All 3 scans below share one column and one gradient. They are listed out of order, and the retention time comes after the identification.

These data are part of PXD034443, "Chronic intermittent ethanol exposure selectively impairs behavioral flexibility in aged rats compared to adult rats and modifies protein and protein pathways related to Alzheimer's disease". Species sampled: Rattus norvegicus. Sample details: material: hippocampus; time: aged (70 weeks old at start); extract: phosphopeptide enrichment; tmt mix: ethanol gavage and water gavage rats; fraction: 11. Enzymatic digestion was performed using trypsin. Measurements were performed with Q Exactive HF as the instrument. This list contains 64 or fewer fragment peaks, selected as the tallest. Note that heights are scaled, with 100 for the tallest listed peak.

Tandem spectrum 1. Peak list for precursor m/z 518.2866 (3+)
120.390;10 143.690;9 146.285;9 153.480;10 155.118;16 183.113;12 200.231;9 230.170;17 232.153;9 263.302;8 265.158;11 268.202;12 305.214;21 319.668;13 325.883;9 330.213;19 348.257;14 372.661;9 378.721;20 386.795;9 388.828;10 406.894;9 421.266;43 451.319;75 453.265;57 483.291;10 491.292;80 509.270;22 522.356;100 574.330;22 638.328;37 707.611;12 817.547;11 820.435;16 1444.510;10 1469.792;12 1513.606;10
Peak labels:
m/z 451.319: y1
m/z 522.356: y2
m/z 491.292: b1
m/z 638.328: b2
m/z 817.547: y5-98
m/z 574.330: b2-64
m/z 820.435: b4-98
m/z 305.214: tag ion
First choice: [TMTpro]-WM[Oxidation]LS[Phospho]LAK[TMTpro]
How sure: secure
Recorded at 105.5 min

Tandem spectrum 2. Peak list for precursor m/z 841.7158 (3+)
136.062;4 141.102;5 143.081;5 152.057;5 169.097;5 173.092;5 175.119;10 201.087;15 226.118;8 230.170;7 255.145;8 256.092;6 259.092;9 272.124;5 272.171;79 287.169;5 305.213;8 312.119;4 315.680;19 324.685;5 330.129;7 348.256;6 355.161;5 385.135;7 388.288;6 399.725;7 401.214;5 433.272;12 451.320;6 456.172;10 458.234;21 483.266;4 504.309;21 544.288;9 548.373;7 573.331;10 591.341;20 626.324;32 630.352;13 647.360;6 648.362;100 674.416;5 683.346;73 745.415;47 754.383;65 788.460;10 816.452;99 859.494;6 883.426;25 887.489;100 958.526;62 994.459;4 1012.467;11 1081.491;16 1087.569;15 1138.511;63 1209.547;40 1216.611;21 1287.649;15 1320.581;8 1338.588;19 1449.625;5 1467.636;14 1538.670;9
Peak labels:
m/z 175.119: y1
m/z 272.171: y2
m/z 401.214: y3
m/z 458.234: y4
m/z 626.324: y6
m/z 683.346: y7
m/z 754.383: y8
m/z 883.426: y9
m/z 1012.467: y10
m/z 433.272: b2
m/z 504.309: b3
m/z 591.341: b4
m/z 648.362: b5
m/z 745.415: b6
m/z 816.452: b7
m/z 887.489: b8
m/z 958.526: b9
m/z 1087.569: b10
m/z 1216.611: b11
m/z 1287.649: b12
m/z 255.145: y2-17
m/z 994.459: y10-18
m/z 1081.491: y11-98
m/z 1138.511: y12-98
m/z 1209.547: y13-98
m/z 1338.588: y14-98
m/z 1467.636: y15-98
m/z 1538.670: y16-98
m/z 573.331: b4-18
m/z 630.352: b5-18
m/z 788.460: a7
m/z 859.494: a8
m/z 141.102: int PA-28
m/z 143.081: int AA
m/z 169.097: int PA
m/z 173.092: int AE-28
m/z 201.087: int AE
m/z 226.118: int GPA
m/z 259.092: int EE
m/z 272.124: int AAE
m/z 312.119: int AEE-18
m/z 330.129: int AEE
m/z 355.161: int EAGP
m/z 305.213: tag ion
First choice: [TMTpro]-GAASGPAAAEEAGS[Phospho]EEAGPAGEPR
How sure: secure
Recorded at 56.7 min

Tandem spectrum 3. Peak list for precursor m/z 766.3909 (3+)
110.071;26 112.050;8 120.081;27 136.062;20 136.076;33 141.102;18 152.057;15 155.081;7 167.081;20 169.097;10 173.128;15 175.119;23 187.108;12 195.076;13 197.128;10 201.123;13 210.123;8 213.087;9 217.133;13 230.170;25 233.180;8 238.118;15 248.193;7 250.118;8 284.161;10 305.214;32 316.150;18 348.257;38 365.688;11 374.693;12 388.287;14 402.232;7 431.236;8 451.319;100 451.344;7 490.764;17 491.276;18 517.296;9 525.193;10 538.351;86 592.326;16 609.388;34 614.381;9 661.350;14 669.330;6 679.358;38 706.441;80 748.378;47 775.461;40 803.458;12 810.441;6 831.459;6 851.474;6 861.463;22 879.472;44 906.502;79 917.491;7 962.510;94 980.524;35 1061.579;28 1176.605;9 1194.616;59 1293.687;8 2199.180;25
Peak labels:
m/z 451.319: y1
m/z 538.351: y2
m/z 609.388: y3
m/z 706.441: y4
m/z 491.276: b2
m/z 592.326: b3
m/z 679.358: b4
m/z 879.472: b6
m/z 980.524: b7
m/z 1194.616: b9
m/z 1293.687: b10
m/z 775.461: y5-98
m/z 906.502: y6-98
m/z 661.350: b4-18
m/z 748.378: b5-18
m/z 861.463: b6-18
m/z 962.510: b7-18
m/z 1061.579: b8-18
m/z 1176.605: b9-18
m/z 348.257: a1
m/z 851.474: a6
m/z 141.102: int PA-28
m/z 169.097: int PA
m/z 173.128: int SL-28
m/z 201.123: int SL
m/z 316.150: int TVD
m/z 305.214: tag ion
First choice: [TMTpro]-ADTSSLTVDVMS[Phospho]PASK[TMTpro]
How sure: secure
Recorded at 98.3 min